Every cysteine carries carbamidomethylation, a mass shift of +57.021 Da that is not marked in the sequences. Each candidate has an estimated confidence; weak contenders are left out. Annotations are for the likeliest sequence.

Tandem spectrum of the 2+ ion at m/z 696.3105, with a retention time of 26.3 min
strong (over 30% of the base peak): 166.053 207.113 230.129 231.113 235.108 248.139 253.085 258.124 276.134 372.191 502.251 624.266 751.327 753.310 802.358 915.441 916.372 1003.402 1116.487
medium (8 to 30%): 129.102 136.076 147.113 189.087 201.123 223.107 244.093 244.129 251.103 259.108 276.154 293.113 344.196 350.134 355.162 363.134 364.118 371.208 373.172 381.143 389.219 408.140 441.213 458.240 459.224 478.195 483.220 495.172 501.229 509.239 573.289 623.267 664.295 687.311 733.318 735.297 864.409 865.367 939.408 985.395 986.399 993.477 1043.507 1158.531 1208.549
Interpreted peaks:
  166.053 y1
  253.085 y2
  381.143 y3
  509.239 y4
  624.266 y5
  753.310 y6
  916.372 y7
  1003.402 y8
  1116.487 y9
  276.134 b2
  389.219 b3
  189.087 y2-CH4SO
  363.134 y3-H2O
  364.118 y3-NH3
  735.297 y6-H2O
  939.408 y8-CH4SO
  985.395 y8-H2O
  258.124 b2-H2O
  259.108 b2-NH3
  371.208 b3-H2O
  372.191 b3-NH3
  458.240 b4-H2O
  459.224 b4-NH3
  751.327 b6-NH3
  865.367 b7-H2O
  993.477 b8-H2O
  1208.549 b10-H2O
  248.139 a2
  687.311 precursor-H2O++
  201.123 internal IS
  223.107 internal SY-CO
  244.129 internal DK
  251.103 internal SY
  293.113 internal YE
  344.196 internal KQS
  355.162 internal EDK-H2O
  373.172 internal EDK
  408.140 internal YED
  495.172 internal SYED
  501.229 internal EDKQ
  136.076 imm. Y
Match: QFISYEDKQSM[+15.9949]
Assignment confidence: secure, 99%
Formula: C60H90N14O22S; Precursor mass error: -0.7 ppm; Intensity explained: 64%; Bond coverage: 9 of 10; Measured neutral mass: 1390.606 Da; Stretches of unproven order: Q1-F2

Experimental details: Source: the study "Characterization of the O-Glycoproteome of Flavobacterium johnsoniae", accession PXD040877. Sample organism: Flavobacterium johnsoniae UW101. The sample: strain: UW101; extract: SDS-PAGE gel bands, trypsin digest. Digest: trypsin. Which instrument? Orbitrap Fusion Lumos.